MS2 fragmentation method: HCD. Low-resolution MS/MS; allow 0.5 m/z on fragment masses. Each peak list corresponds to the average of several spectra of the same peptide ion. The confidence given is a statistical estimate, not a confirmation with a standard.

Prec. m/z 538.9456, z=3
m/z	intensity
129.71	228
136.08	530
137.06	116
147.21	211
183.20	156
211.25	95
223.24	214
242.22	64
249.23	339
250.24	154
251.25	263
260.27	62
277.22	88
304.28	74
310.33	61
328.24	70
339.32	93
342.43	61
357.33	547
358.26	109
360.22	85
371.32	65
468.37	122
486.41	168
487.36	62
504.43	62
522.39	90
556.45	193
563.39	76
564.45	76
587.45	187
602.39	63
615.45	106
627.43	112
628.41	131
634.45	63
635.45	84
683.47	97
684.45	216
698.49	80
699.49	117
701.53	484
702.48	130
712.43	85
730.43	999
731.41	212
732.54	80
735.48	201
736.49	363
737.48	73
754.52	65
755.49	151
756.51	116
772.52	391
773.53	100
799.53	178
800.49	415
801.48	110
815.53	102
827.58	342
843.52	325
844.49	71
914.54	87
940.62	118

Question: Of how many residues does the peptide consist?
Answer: A total of 14 residues.

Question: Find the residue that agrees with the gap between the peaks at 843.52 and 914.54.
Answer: The interval measures 71.02 and matches alanine (A), residue mass 71.04.

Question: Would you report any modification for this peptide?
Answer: No, none to report.

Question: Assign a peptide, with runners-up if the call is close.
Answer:
1. KLEDEDIANTEPIK - 99%

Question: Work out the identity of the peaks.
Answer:
y1	147.21
y2	260.27
y3	357.33
y4	486.41
y5	587.45
y6	701.53
y7	772.52
b3	371.32
b5	615.45
b6	730.43
b7	843.52
b8	914.54
y3-H2O	339.32
y6-H2O	683.47
y6-NH3	684.45
y7-H2O	754.52
y7-NH3	755.49
b6-H2O	712.43
b4-H2O or y4-H2O	468.37
b10-H2O++ or y10-H2O++	556.45
y3 isotope	358.26
y4 isotope	487.36
y6 isotope	702.48
b6 isotope	731.41
y7 isotope	773.53
b7 isotope	844.49

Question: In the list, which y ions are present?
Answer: y1, y2, y3, y4, y5, y6 and y7.

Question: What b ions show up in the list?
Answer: b3, b5, b6, b7 and b8.

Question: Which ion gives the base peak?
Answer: Peak at m/z 730.43, assigned b6: the first 6 residues (KLEDED), charge 1+.